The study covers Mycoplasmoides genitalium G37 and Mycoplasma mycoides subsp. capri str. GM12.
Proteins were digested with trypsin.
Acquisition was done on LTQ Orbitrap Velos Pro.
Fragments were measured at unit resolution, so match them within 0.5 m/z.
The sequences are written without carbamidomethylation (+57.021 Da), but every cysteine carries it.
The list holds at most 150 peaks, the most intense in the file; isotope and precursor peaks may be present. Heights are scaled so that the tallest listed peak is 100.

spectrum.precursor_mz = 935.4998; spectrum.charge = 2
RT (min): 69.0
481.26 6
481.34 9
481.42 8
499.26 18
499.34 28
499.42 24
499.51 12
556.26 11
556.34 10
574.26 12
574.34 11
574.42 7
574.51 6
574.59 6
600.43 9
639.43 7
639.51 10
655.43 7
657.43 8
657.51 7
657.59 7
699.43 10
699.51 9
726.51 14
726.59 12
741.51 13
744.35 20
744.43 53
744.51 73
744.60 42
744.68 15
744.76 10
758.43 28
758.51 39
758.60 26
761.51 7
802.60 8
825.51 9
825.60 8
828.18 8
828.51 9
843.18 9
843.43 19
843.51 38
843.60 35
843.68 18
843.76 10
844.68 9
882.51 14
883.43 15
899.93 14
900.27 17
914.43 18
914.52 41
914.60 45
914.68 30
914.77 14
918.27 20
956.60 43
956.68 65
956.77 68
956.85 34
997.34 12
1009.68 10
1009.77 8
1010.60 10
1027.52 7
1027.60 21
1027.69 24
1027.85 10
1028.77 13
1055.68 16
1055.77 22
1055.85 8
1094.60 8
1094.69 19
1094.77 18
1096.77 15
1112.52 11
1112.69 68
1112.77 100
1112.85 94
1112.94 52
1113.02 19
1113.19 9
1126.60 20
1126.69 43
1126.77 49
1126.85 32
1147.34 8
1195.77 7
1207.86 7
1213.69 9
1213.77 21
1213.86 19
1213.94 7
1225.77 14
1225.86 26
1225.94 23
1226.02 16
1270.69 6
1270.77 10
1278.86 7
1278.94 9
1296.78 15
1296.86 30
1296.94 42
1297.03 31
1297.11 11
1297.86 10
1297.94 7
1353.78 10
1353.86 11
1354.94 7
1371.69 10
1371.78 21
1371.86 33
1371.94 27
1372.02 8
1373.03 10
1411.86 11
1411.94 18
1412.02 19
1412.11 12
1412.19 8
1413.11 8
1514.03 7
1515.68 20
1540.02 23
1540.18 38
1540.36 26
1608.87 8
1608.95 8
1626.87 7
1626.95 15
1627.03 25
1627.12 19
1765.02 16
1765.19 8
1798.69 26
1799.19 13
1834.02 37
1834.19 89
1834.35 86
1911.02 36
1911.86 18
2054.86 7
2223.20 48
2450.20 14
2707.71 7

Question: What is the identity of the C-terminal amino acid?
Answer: K (lysine).

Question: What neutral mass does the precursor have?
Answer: It comes to 1868.985 Da, via (m/z − 1.00728) × 2.

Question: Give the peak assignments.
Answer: y5-H2O (481.34); y5 (499.34); b5-H2O (556.26); b5 (574.26); y6 (600.43); y7-H2O (639.51); y7 (657.43); b7-NH3 (741.51); y8 (744.51); b7 (758.51); y16-H2O^2 (761.51); y9-H2O (825.51); y17^2 (828.18); y9 (843.51); b9 (914.60); y10 (956.77); b10-H2O (1009.68); b10 (1027.69); y11 (1055.77); y12-H2O (1094.69); y12 (1112.77); b11 (1126.77); b12-H2O (1195.77); y13-H2O (1207.86); b12 (1213.77); y13 (1225.86); b13 (1270.77); y14-H2O (1278.94); y14 (1296.94); b14-H2O (1353.86); b14 (1371.86); y15 (1412.02); y16 (1540.18); b17-H2O (1608.95); b17 (1627.03)

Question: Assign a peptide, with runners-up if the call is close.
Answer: NTDKDALGVLVSGTPGTPK
ID confidence: 0.99
Other possibilities: none in contention

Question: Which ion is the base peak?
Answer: The ion y12 gives the peak at m/z 1112.77; it corresponds to the last 12 residues (GVLVSGTPGTPK), charge 1+.

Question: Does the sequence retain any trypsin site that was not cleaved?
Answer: 1 in total, after K4.

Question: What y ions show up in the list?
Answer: y5, y6, y7, y8, y9, y10, y11, y12, y13, y14, y15, y16 and y17.

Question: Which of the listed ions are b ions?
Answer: b5, b7, b9, b10, b11, b12, b13, b14 and b17.